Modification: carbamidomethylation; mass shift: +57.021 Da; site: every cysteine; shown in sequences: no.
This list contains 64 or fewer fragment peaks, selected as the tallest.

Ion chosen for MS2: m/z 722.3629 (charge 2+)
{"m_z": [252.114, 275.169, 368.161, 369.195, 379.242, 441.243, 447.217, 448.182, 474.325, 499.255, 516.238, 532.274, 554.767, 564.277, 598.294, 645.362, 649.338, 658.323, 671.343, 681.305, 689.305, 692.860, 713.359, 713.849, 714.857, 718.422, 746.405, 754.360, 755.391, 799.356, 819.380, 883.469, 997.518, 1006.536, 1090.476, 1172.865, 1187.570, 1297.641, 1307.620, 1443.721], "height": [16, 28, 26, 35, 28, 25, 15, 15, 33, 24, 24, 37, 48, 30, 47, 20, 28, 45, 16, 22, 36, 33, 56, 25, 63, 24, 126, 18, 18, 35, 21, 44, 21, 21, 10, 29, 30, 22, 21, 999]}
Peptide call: FGLENHTIQEGAK
Posterior probability: 0.99
Elemental formula: C63H98N18O21 | Matched intensity: 67% | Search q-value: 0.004 | Protein: Dihydroorotase (SAMN05444388_105193, A0A1M5P0L5) | Peptide ends: one end was not made by the enzyme | Order taken from the database: F1-E4, Q9-E10, G11-A12
Annotated peaks: 275.169 y3, 532.274 y5, 645.362 y6, 746.405 y7, 883.469 y8, 997.518 y9, 499.255 y9 2+, 447.217 b4, 1297.641 b12, 554.767 y10-H2O 2+, 681.305 b6-NH3, 713.359 parent-H2O 2+, 713.849 parent-NH3 2+, 1443.721 parent

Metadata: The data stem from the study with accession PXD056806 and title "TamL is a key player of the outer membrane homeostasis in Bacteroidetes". Source species: Flavobacterium johnsoniae. Sample details: medium: CYE medium. Protein digestion was performed with trypsin. The peptides were measured on timsTOF Pro.